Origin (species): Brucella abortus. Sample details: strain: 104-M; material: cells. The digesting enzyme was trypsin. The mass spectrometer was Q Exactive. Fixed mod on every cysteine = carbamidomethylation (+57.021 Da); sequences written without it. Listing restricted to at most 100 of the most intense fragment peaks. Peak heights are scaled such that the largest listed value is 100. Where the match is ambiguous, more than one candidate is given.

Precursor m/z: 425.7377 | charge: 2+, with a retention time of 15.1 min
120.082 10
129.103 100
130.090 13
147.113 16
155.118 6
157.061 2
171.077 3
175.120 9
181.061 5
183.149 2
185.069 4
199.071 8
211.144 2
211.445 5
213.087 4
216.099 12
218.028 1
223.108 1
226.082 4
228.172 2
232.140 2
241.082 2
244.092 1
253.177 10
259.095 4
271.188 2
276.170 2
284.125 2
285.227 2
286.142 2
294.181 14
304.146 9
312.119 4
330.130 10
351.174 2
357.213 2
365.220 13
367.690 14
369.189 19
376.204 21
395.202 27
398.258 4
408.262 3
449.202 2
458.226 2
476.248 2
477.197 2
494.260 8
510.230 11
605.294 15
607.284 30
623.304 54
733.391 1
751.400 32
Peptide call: VKEEAFK
Confidence: secure, 99%
Monoisotopic mass: 849.4596 Da; Mass error: +1.4 ppm; Explained intensity: 61%; Bonds covered: 6 of 6; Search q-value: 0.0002; Organism: Brucella abortus; Stretches of unproven order: none
Fragment matches: 120.08 = immonium F | 129.10 = y1-H2O | 147.11 = y1 | 211.14 = b2-NH3 | 228.17 = b2 | 276.17 = y2-H2O | 294.18 = y2 | 312.12 = int EEA-H2O | 330.13 = int EEA | 357.21 = b3 | 365.22 = y3 | 367.69 = y6-NH3 2+ | 376.20 = y6 2+ | 458.23 = int KEEA | 476.25 = y4-H2O | 477.20 = int EEAF | 494.26 = y4 | 605.29 = y5-H2O | 623.30 = y5 | 733.39 = y6-H2O | 751.40 = y6